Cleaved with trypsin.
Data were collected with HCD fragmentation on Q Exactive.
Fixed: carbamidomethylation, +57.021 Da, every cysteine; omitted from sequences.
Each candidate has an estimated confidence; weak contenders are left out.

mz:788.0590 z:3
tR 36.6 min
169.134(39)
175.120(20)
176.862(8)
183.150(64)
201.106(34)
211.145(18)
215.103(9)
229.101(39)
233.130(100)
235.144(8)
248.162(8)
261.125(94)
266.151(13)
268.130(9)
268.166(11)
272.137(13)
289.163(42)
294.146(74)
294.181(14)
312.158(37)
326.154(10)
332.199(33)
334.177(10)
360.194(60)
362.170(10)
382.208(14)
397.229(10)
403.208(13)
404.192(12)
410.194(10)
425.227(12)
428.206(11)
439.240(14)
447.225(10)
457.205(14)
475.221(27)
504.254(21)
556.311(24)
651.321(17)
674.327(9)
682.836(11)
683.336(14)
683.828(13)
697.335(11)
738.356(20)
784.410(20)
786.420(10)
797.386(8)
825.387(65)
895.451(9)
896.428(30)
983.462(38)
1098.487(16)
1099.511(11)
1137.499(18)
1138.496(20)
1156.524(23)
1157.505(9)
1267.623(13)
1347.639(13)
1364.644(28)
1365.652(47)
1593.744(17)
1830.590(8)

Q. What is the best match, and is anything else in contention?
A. [+42.0106]-ATPYVPVPMPIGNSASSFTNNR (0.99)

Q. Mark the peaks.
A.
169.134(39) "n/a"
175.120(20) "y1"
176.862(8) "n/a"
183.150(64) "n/a"
201.106(34) "n/a"
211.145(18) "n/a"
215.103(9) "b2"
229.101(39) "n/a"
233.130(100) "n/a"
235.144(8) "n/a"
248.162(8) "n/a"
261.125(94) "n/a"
266.151(13) "n/a"
268.130(9) "n/a"
268.166(11) "int. PIG"
272.137(13) "y2-NH3"
289.163(42) "y2"
294.146(74) "b3-H2O"
294.181(14) "int. PVP"
312.158(37) "b3"
326.154(10) "int. PMP"
332.199(33) "n/a"
334.177(10) "n/a"
360.194(60) "int. PYV"
362.170(10) "int. TPY"
382.208(14) "int. PIGN"
397.229(10) "n/a"
403.208(13) "y3"
404.192(12) "y7-H2O++"
410.194(10) "n/a"
425.227(12) "int. PVPM"
428.206(11) "n/a"
439.240(14) "int. PMPI"
447.225(10) "a4"
457.205(14) "b4-H2O"
475.221(27) "b4"
504.254(21) "y4"
556.311(24) "n/a"
651.321(17) "y5"
674.327(9) "y13-NH3++"
682.836(11) "y13++"
683.336(14) "y13++ M+1"
683.828(13) "n/a"
697.335(11) "n/a"
738.356(20) "y6"
784.410(20) "n/a"
786.420(10) "n/a"
797.386(8) "n/a"
825.387(65) "y7"
895.451(9) "n/a"
896.428(30) "y8"
983.462(38) "y9"
1098.487(16) "n/a"
1099.511(11) "n/a"
1137.499(18) "y11-NH3"
1138.496(20) "y11-NH3 M+1"
1156.524(23) "n/a"
1157.505(9) "n/a"
1267.623(13) "y12"
1347.639(13) "y13-NH3"
1364.644(28) "n/a"
1365.652(47) "n/a"
1593.744(17) "n/a"
1830.590(8) "n/a"

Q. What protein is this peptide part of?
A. Sorting nexin-16 (Snx16, Q8C080), residues 2 to 23.

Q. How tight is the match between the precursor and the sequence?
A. With a calculated m/z of 788.0547, the error comes to +5.4 ppm.

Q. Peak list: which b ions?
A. b2, b3 and b4.